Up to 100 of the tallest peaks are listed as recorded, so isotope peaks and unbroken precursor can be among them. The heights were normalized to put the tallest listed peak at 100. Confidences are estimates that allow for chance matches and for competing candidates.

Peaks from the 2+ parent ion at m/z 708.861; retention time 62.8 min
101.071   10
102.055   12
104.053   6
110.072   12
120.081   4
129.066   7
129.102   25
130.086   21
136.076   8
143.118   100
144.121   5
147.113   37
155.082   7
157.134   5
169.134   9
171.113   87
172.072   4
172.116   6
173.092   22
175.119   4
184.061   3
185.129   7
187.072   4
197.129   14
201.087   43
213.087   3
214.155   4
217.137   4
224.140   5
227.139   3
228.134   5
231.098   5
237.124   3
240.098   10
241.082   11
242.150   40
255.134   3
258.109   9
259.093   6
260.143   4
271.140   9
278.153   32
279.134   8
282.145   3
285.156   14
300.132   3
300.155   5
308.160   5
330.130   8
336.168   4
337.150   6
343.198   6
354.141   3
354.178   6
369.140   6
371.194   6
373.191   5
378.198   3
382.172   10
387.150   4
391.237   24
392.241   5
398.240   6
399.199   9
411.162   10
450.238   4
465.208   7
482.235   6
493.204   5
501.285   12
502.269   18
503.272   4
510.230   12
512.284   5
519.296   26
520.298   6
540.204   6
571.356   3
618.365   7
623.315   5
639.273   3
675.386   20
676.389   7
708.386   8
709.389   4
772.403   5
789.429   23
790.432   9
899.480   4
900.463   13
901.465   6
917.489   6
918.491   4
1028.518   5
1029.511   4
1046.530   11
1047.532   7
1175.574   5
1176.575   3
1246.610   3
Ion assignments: 147.113 -> y1 +K; 278.153 -> y2 +M; 391.237 -> y3 +L; 519.296 -> y4 +Q; 618.365 -> y5 +V; 675.386 -> y6 +G; 789.429 -> y7 +N; 917.489 -> y8 +Q; 1046.530 -> y9 +E; 1175.574 -> y10 +E; 1246.610 -> y11 +A; 171.113 -> b2 +GL; 242.150 -> b3 +A; 371.194 -> b4 +E; 129.102 -> y1-H2O; 130.086 -> y1-NH3; 260.143 -> y2-H2O; 501.285 -> y4-H2O; 502.269 -> y4-NH3; 772.403 -> y7-NH3; 900.463 -> y8-NH3; 1028.518 -> y9-H2O; 224.140 -> b3-H2O; 143.118 -> a2; 214.155 -> a3; 343.198 -> a4; 157.134 -> internal-LA-CO; 172.072 -> internal-NG; 173.092 -> internal-AE-CO; 185.129 -> internal-LA; 201.087 -> internal-AE; 228.134 -> internal-VQ; 231.098 -> internal-EE-CO; 240.098 -> internal-EQ-H2O; 241.082 -> internal-EE-H2O; 258.109 -> internal-EQ; 259.093 -> internal-EE; 271.140 -> internal-NGV; 285.156 -> internal-GVQ; 300.132 -> internal-QNG; 330.130 -> internal-AEE; 369.140 -> internal-EEQ-H2O; 373.191 -> internal-QLM; 387.150 -> internal-EEQ; 398.240 -> internal-GVQL; 399.199 -> internal-QNGV; 101.071 -> imm. Q; 102.055 -> imm. E; 104.053 -> imm. M; 144.121 -> a2 M+1; 172.116 -> b2 M+1; 392.241 -> y3 M+1; 503.272 -> y4-NH3 M+1; 520.298 -> y4 M+1; 676.389 -> y6 M+1; 790.432 -> y7 M+1; 901.465 -> y8-NH3 M+1; 918.491 -> y8 M+1; 1047.532 -> y9 M+1; 1176.575 -> y10 M+1
Suggested sequence: GLAEEQNGVQLMK
Confidence: 99%
Other contenders: none
Modified residues: none
Chemical formula: C59H101N17O21S
Matched intensity: 78%
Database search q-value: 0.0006
Taxon: Staphylococcus aureus
Precursor neutral mass: 1415.707 Da
Order taken from the database: G1-L2

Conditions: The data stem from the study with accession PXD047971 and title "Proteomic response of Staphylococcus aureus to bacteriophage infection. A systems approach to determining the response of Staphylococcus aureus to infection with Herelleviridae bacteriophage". The sample material stems from Staphylococcus aureus. The sample: strain: SA191REV (sequence type 239); material: cells; medium: LB. Peptides were produced with trypsin as the protease. The spectra were recorded on Q Exactive HF.